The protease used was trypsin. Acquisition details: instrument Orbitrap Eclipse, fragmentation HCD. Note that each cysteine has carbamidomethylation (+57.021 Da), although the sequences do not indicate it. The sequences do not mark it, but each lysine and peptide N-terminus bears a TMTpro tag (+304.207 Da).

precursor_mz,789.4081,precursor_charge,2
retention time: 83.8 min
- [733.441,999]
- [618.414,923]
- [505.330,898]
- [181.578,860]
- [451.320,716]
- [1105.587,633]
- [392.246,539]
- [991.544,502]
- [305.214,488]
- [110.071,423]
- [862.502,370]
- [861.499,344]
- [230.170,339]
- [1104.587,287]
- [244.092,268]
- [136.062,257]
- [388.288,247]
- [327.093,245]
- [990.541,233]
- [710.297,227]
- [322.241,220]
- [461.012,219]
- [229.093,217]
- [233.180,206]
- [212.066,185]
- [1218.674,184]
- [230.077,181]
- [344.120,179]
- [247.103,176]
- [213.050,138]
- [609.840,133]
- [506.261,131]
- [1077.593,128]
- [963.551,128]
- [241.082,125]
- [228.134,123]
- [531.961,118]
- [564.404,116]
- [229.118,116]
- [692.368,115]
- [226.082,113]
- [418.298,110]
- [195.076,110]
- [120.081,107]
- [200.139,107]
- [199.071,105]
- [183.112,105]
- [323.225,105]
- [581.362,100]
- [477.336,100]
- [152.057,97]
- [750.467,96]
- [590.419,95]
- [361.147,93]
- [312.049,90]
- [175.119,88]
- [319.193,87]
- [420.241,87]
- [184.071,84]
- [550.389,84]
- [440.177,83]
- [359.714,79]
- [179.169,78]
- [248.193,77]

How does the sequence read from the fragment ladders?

The precursor at m/z 789.4081 with charge 2+ has a neutral mass of 1576.802 Da.

For the b series, read from the N-terminus and start from a proton (1.007):
b1 392.246: +391.239 = S with the terminal +304.21
b2 505.330: +113.084 = L/I
b3 618.414: +113.084 = L/I
b4 733.441: +115.027 = D
b5 861.499: +128.058 = Q
b6 990.541: +129.042 = E
b7 1104.587: +114.046 = N
End of the b ladder to MH+ - H2O: 455.21 = a stretch of undetermined residues

Combined: SLLDQEN<gap 455.21>. These steps give only the mass of each gap. L is written for L/I.

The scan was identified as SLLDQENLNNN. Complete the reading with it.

The gap of 455.21 is LNNN, calculated 455.213.
The peptide's calculated mass is 1576.802 Da.

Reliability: very strong
Identified fragments: 733.441 is b4, 618.414 is b3, 505.330 is b2, 392.246 is b1, 305.214 is cleaved tag, 862.502 is b5 isotope, 861.499 is b5, 1104.587 is b7, 990.541 is b6, 229.093 is y2-H2O, 230.077 is y2-NH3, 344.120 is y3-NH3, 247.103 is y2, 477.336 is a2, 590.419 is a3, 361.147 is y3